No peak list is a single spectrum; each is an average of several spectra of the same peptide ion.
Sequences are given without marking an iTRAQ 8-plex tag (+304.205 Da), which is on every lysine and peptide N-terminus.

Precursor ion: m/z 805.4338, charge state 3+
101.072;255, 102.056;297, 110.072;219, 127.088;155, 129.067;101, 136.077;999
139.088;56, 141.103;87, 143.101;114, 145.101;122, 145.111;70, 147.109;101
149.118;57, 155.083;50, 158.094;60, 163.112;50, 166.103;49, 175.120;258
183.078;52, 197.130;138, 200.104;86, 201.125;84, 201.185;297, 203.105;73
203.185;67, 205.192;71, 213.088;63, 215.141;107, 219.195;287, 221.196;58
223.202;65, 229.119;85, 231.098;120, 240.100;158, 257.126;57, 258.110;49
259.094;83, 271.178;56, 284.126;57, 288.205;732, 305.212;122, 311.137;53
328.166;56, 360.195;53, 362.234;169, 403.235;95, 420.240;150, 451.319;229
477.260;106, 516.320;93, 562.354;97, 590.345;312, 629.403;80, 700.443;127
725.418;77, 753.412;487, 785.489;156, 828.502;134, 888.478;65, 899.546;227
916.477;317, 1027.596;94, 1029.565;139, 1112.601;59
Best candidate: DGLYYLTEQQAQAILDLR (confidence 99%)
Mods: only the fixed ones | Share of listed intensity explained: 69% | Cleavages seen: 15 of 17 | Source protein: DNA gyrase subunit A (gyrA, P0AES4) | Protein positions: 445-462 | Organism: Escherichia coli
Annotated peaks:
101.072;255 = immonium Q, 102.056;297 = immonium E, 110.072;219 = unknown, 127.088;155 = unknown, 129.067;101 = unknown, 136.077;999 = immonium Y
139.088;56 = unknown, 141.103;87 = unknown, 143.101;114 = unknown, 145.101;122 = unknown, 145.111;70 = unknown, 147.109;101 = unknown
149.118;57 = unknown, 155.083;50 = unknown, 158.094;60 = y1-NH3, 163.112;50 = unknown, 166.103;49 = unknown, 175.120;258 = y1
183.078;52 = unknown, 197.130;138 = internal LT-H2O, 200.104;86 = internal QA, 201.125;84 = internal LD-CO, 201.185;297 = unknown, 203.105;73 = internal TE-CO
203.185;67 = unknown, 205.192;71 = unknown, 213.088;63 = internal TE-H2O, 215.141;107 = internal LT, 219.195;287 = unknown, 221.196;58 = unknown
223.202;65 = unknown, 229.119;85 = internal LD, 231.098;120 = internal TE, 240.100;158 = internal EQ-H2O, 257.126;57 = internal QQ, 258.110;49 = internal EQ
259.094;83 = unknown, 271.178;56 = y2-NH3, 284.126;57 = unknown, 288.205;732 = y2, 305.212;122 = tag ion, 311.137;53 = unknown
328.166;56 = internal QQA, 360.195;53 = unknown, 362.234;169 = unknown, 403.235;95 = y3, 420.240;150 = b1, 451.319;229 = unknown
477.260;106 = b2, 516.320;93 = y4, 562.354;97 = a3, 590.345;312 = b3, 629.403;80 = y5, 700.443;127 = y6
725.418;77 = a4, 753.412;487 = b4, 785.489;156 = unknown, 828.502;134 = y7, 888.478;65 = a5, 899.546;227 = y8
916.477;317 = b5, 1027.596;94 = y9, 1029.565;139 = b6, 1112.601;59 = b7-H2O

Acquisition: Species sampled: Escherichia coli. Fragmentation = HCD.